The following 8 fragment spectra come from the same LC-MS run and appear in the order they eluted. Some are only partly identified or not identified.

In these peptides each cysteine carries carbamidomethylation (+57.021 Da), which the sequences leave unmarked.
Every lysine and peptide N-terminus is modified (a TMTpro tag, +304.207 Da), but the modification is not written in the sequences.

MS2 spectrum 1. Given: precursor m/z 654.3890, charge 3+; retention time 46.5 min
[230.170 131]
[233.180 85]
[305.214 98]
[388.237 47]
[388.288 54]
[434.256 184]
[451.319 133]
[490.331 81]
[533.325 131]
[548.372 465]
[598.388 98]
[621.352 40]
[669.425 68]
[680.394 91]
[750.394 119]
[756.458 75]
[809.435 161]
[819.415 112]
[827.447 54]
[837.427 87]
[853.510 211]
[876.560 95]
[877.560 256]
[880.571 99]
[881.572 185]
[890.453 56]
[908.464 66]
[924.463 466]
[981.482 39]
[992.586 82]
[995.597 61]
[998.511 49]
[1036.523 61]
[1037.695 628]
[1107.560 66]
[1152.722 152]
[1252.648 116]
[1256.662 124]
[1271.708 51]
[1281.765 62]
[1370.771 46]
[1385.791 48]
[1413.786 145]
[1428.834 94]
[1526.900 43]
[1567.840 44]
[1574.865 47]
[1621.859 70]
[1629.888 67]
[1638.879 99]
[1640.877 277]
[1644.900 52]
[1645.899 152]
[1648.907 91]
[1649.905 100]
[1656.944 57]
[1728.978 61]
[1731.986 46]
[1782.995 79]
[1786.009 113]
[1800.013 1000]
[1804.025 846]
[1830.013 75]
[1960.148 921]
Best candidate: EVFEN[Deamidated]GKPK (very strong, 99%)
PTMs: deamidation on N5
Explained peaks: 305.21 is cleaved tag, 434.26 is b1, 451.32 is y1, 533.33 is b2, 548.37 is y2, 680.39 is b3, 809.44 is b4, 924.46 is b5, 981.48 is b6, 1037.70 is y4, 1152.72 is y5, 1281.77 is y6, 1385.79 is a7, 1413.79 is b7, 1428.83 is y7

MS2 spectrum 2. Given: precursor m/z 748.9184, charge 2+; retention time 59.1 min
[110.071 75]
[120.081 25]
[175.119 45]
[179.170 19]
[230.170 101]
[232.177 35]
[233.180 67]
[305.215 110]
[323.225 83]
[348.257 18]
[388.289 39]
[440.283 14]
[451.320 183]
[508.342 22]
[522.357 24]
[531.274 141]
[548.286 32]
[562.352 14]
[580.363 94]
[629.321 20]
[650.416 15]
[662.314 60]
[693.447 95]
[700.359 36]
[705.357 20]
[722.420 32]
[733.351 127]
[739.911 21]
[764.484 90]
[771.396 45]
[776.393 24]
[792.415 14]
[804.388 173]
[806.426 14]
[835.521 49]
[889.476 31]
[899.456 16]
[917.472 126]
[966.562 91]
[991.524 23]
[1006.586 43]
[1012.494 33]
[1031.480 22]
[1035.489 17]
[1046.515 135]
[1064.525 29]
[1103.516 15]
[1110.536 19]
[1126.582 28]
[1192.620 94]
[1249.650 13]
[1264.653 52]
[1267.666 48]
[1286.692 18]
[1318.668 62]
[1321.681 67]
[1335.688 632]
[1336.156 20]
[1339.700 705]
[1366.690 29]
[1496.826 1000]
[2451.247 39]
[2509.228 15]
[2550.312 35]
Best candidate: E[Dehydrated]DMAALEK (weak, 50%) or ED[Dehydrated]MAALEK (weak, 40%)
Explained peaks, taking the likeliest candidate: 305.22 is cleaved tag, 451.32 is y1, 531.27 is b2, 562.35 is y2-H2O, 580.36 is y2, 662.31 is b3, 693.45 is y3, 705.36 is a4, 733.35 is b4, 739.91 is prec-H2O^2+, 764.48 is y4, 776.39 is a5, 804.39 is b5, 835.52 is y5, 889.48 is a6, 899.46 is b6-H2O, 917.47 is b6, 966.56 is y6, 1046.52 is b7, 1496.83 is prec

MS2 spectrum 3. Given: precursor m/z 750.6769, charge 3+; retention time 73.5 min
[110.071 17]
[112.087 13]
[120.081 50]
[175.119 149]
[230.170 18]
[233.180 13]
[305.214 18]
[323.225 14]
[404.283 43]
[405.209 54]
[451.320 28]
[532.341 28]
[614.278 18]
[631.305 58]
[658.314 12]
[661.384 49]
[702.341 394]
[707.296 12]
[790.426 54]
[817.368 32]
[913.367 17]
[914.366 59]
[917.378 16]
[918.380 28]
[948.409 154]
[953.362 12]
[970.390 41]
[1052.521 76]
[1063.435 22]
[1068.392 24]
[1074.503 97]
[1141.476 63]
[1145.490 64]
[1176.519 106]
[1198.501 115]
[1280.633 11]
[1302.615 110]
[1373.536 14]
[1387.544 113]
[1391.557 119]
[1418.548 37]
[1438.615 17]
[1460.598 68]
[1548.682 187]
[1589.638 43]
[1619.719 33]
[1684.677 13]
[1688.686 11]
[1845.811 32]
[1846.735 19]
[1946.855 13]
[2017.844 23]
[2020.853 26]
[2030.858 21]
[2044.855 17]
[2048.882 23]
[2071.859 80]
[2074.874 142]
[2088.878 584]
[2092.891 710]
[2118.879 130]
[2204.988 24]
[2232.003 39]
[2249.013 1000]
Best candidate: VQEEFDIDMDAPETER with a sodium ion in place of a proton (+21.982 Da); the site is not settled (strong, 90%)
Explained peaks: 112.09 is imm. R-NH3, 120.08 is imm. F, 175.12 is y1, 305.21 is cleaved tag, 404.28 is b1, 405.21 is y3, 532.34 is b2, 614.28 is y5-NH3, 631.31 is y5, 661.38 is b3, 702.34 is y6, 790.43 is b4, 817.37 is y7, 948.41 is y8, 1063.44 is y9, 1074.50 is b6, 1176.52 is y10, 1302.62 is b8, 1460.60 is y12, 1548.68 is b10, 1589.64 is y13, 1619.72 is b11, 1845.81 is b13, 1846.74 is y15, 1946.86 is b14

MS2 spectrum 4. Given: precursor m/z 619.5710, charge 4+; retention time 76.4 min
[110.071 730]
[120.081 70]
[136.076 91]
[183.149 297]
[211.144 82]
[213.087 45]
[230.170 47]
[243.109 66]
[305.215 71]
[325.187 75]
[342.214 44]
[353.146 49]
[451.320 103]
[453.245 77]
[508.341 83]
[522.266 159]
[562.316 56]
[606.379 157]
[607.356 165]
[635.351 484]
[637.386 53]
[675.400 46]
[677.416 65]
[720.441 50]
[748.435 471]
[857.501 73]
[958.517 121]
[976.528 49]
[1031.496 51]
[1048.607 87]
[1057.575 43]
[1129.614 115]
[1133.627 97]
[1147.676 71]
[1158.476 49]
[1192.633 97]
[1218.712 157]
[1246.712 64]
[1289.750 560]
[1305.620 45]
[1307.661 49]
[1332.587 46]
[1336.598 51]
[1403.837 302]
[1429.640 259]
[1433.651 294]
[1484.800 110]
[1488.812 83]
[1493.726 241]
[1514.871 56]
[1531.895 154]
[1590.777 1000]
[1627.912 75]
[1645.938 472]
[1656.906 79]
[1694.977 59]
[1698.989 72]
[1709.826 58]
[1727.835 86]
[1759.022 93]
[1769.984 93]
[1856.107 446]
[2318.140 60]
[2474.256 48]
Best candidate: CGIIHPGEDFLCLEGK with a sodium ion in place of a proton (+21.982 Da); the site is not settled (weak, 45%) or CGILHPGEDFLCLEGK with a sodium ion in place of a proton (+21.982 Da); the site is not settled (weak, 45%)
Explained peaks, taking the likeliest candidate: 110.07 is imm. H, 120.08 is imm. F, 305.22 is cleaved tag, 451.32 is y1, 508.34 is y2, 522.27 is b2, 607.36 is a3, 635.35 is b3, 637.39 is y3, 720.44 is a4, 748.44 is b4, 1305.62 is b9, 1307.66 is y8, 1493.73 is y10, 1590.78 is y11, 1709.83 is y12-H2O, 1727.84 is y12

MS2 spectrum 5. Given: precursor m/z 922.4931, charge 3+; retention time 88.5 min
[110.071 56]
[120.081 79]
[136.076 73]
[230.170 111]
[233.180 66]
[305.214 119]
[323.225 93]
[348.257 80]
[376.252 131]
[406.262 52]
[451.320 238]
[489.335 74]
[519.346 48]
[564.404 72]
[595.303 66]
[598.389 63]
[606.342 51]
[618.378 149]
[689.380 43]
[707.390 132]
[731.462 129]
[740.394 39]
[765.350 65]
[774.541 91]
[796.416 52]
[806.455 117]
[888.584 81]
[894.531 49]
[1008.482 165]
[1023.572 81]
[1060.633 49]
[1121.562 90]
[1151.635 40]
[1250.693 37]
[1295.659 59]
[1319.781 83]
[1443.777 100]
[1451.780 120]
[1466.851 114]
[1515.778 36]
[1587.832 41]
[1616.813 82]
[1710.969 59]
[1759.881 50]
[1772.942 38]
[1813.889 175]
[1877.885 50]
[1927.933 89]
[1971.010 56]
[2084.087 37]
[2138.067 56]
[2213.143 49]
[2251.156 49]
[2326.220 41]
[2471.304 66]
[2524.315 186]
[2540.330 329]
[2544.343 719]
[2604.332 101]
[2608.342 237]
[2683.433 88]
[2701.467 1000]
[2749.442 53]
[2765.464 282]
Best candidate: AIEIYEQVGANTM[Oxidation]DNPLLK plus a sodium ion in place of a proton (+21.982 Da), site not determined (strong, 90%)
Explained peaks: 136.08 is imm. Y, 305.21 is cleaved tag, 348.26 is a1, 376.25 is b1, 451.32 is y1, 489.34 is b2, 564.40 is y2, 618.38 is b3, 731.46 is b4, 774.54 is y4, 888.58 is y5, 894.53 is b5, 1023.57 is b6, 1151.64 is b7, 1250.69 is b8, 1451.78 is y11-CH4SO, 1515.78 is y11, 1813.89 is b14-CH4SO, 1877.89 is b14, 1927.93 is b15-CH4SO, 1971.01 is y15-CH4SO, 2084.09 is y16-CH4SO, 2138.07 is b17-CH4SO, 2213.14 is y17-CH4SO, 2251.16 is b18-CH4SO, 2326.22 is y18-CH4SO, 2765.46 is prec

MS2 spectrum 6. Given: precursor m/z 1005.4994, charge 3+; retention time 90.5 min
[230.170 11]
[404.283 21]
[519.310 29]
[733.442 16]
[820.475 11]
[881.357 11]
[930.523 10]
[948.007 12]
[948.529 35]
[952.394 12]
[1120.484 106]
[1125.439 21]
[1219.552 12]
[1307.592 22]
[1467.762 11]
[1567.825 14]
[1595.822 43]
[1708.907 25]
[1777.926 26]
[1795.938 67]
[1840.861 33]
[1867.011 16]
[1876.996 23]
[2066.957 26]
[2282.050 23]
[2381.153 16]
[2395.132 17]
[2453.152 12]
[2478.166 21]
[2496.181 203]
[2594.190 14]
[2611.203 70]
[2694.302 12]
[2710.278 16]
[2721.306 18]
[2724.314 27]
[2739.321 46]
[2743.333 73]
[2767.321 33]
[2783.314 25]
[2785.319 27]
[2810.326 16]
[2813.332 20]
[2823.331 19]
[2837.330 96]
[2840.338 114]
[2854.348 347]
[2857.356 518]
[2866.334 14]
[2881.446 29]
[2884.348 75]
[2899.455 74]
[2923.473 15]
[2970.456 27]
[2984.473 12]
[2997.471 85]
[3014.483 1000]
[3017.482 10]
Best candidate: VDTLSQPEALSQISVPAAWCTSGRD + a sodium ion in place of a proton (+21.982 Da) (site open) (strong, 90%)
Explained peaks: 404.28 is b1, 519.31 is b2, 733.44 is b4, 820.48 is b5, 881.36 is y7, 930.52 is b6-H2O, 948.53 is b6, 952.39 is y8, 1120.48 is y10, 1219.55 is y11, 1467.76 is b11, 1567.83 is a12, 1595.82 is b12, 1708.91 is b13, 1777.93 is b14-H2O, 1795.94 is b14, 1877.00 is b15-H2O, 2066.96 is y19, 2282.05 is y21, 2395.13 is y22, 2478.17 is y23-H2O, 2496.18 is y23, 2594.19 is y24-NH3, 2611.20 is y24, 2881.45 is b24, 3014.48 is prec

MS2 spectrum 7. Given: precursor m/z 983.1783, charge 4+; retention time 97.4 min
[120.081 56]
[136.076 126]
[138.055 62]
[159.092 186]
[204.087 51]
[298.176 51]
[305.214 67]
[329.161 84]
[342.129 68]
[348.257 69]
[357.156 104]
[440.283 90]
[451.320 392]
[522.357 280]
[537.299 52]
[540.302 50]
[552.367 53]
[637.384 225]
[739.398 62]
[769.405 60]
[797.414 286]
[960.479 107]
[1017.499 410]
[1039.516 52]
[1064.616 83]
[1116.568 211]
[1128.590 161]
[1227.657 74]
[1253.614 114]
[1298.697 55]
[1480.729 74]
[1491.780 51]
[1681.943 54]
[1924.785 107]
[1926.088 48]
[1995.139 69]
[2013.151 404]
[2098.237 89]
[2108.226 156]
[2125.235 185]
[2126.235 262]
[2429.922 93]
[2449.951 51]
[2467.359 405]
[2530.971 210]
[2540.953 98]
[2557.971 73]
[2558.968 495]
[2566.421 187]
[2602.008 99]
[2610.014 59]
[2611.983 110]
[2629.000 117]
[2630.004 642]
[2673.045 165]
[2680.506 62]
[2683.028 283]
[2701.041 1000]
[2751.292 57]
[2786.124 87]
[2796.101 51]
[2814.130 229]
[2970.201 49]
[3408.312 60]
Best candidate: AGWQSY[Phospho]VDNLMCDGCCQEAAIVGYCDAK (weak, 50%) or AGWQS[Phospho]YVDNLMCDGCCQEAAIVGYCDAK (very weak, 35%)
Explained peaks, taking the likeliest candidate: 136.08 is imm. Y, 159.09 is imm. W, 305.21 is cleaved tag, 348.26 is a1, 451.32 is y1, 522.36 is y2, 637.38 is y3, 797.41 is y4, 960.48 is y5, 1017.50 is y6, 1116.57 is y7, 1924.79 is b13, 2429.92 is b17, 2530.97 is a18, 2540.95 is b18-H2O, 2558.97 is b18, 2602.01 is a19, 2611.98 is b19-H2O, 2630.00 is b19, 2673.05 is a20, 2683.03 is b20-H2O, 2701.04 is b20, 2786.12 is a21, 2796.10 is b21-H2O, 2814.13 is b21, 2970.20 is b23, 3408.31 is b26

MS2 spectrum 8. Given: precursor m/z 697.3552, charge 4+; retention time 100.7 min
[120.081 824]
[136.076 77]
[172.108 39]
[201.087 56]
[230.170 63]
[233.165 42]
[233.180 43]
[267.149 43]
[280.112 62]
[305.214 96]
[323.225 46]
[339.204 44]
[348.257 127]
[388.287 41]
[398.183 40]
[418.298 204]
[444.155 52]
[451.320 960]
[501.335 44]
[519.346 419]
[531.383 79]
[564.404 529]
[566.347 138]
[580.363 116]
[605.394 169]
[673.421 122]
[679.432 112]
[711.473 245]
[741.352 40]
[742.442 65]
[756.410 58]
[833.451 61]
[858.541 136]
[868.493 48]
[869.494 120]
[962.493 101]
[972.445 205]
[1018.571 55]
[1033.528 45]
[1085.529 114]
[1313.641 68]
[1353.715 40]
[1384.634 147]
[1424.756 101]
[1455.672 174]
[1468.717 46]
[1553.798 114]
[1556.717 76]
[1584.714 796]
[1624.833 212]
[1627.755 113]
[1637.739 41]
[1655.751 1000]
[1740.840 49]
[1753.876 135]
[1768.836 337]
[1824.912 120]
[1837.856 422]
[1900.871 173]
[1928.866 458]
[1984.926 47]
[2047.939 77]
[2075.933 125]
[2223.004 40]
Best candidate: LTPGCEAEAEAEAICFFIK + a sodium ion in place of a proton (+21.982 Da) (site open) (strong, 90%)
Explained peaks: 120.08 is imm. F, 201.09 is EA internal, 305.21 is cleaved tag, 418.30 is b1, 444.16 is PGCE internal, 451.32 is y1, 501.34 is b2-H2O, 519.35 is b2, 564.40 is y2, 673.42 is b4, 711.47 is y3, 833.45 is b5, 858.54 is y4, 962.49 is b6, 1018.57 is y5, 1033.53 is b7, 1384.63 is b10, 1455.67 is b11, 1553.80 is y10, 1556.72 is a12, 1584.71 is b12, 1624.83 is y11, 1627.76 is a13, 1637.74 is b13-H2O, 1655.75 is b13, 1740.84 is a14, 1753.88 is y12, 1768.84 is b14, 1824.91 is y13, 1900.87 is a15, 1928.87 is b15, 2047.94 is a16, 2075.93 is b16, 2223.00 is b17

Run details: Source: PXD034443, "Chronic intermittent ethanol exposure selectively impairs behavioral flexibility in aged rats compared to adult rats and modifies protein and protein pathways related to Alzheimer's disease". Source organism: Rattus norvegicus. Conditions of this sample: material: hippocampus; time: aged (70 weeks old at start); tmt mix: ethanol gavage and water gavage rats; fraction: 2. The enzyme used for digestion was trypsin. Source instrument: Q Exactive HF.